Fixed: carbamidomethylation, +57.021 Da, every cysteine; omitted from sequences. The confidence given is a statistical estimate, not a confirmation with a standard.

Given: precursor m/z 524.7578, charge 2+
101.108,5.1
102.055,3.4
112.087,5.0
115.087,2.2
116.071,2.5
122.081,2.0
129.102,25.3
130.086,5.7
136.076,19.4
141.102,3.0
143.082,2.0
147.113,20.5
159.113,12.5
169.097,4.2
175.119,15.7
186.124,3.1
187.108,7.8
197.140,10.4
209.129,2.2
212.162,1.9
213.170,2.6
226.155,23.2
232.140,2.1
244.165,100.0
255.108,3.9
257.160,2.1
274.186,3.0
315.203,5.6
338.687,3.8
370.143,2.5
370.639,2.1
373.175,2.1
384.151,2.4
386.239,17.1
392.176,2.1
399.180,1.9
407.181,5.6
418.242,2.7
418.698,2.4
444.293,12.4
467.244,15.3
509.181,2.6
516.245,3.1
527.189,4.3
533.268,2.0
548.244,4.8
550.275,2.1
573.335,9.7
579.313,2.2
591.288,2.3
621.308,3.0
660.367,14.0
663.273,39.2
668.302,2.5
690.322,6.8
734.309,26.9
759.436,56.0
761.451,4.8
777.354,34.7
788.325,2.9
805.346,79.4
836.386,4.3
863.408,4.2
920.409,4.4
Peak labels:
imm K: 101.108
imm E: 102.055
imm R-NH3: 112.087
internal AA-CO: 115.087
y(1)-H2O: 129.102
y(1)-NH3: 130.086
internal AP-CO: 141.102
internal AA: 143.082
y(1): 147.113
internal AP: 169.097
y(2)-H2O: 226.155
y(2): 244.165
b(2)-NH3: 255.108
y(3): 315.203
b(3)-NH3: 384.151
y(4): 386.239
y(8)^2: 467.244
precursor-NH3^2: 516.245
b(4): 548.244
b(5): 663.273
b(6): 734.309
a(7): 777.354
b(7)-NH3: 788.325
b(7): 805.346
Candidates:
1) DREFDAAPK | 99%
Precursor error: +2.4 ppm | Intensity explained: 64% | Bond coverage: 6 of 8 | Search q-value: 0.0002 | Residues whose order the peaks leave open: R2-F4

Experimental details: Species of origin: Marchantia polymorpha. The protease used was trypsin. MS instrument: Q Exactive Plus | fragmentation: HCD.